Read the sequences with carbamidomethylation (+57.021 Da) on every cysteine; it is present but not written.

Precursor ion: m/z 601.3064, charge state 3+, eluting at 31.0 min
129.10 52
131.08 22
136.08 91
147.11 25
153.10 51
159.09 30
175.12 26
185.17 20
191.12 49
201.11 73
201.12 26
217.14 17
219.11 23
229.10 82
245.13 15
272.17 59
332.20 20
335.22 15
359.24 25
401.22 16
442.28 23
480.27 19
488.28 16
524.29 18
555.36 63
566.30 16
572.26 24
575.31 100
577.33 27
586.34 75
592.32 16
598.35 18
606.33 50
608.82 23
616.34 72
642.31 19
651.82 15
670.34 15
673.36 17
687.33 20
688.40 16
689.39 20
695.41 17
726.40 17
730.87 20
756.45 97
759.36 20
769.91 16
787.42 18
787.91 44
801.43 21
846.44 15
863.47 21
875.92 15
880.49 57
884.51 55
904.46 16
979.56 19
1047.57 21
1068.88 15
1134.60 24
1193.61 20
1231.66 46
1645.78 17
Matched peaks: 756.45: y6+; 136.08: imm. Y; 229.10: b2+; 586.34: y4+; 201.11: a2+; 616.34: y10++; 272.17: y2+; 884.51: y7+; 1231.66: y10+; 159.09: imm. W; 175.12: y1+; 1134.60: y9+; 1047.57: y8+; 730.87: y12++; 524.29: y8++; 787.42: y13++; 673.36: y11++
Rank 1: PMIDNPSYQGIWKPR, probability 99%
Elemental formula: C82H124N22O22S | Bond coverage: 11 of 14 | Taxon: Homo sapiens | Precursor neutral mass: 1800.897 Da | Order not shown by the fragments: P1-M2, G10-I11, W12-K13

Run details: Species of origin: Homo sapiens. Sample details: run type: fraction series; strain: Hep3B; material: cells; health: hepatocellular carcinoma; method: Q Exactive, data-dependent LC-MS/MS; fraction: fraction 13. Method used for fragmentation: HCD.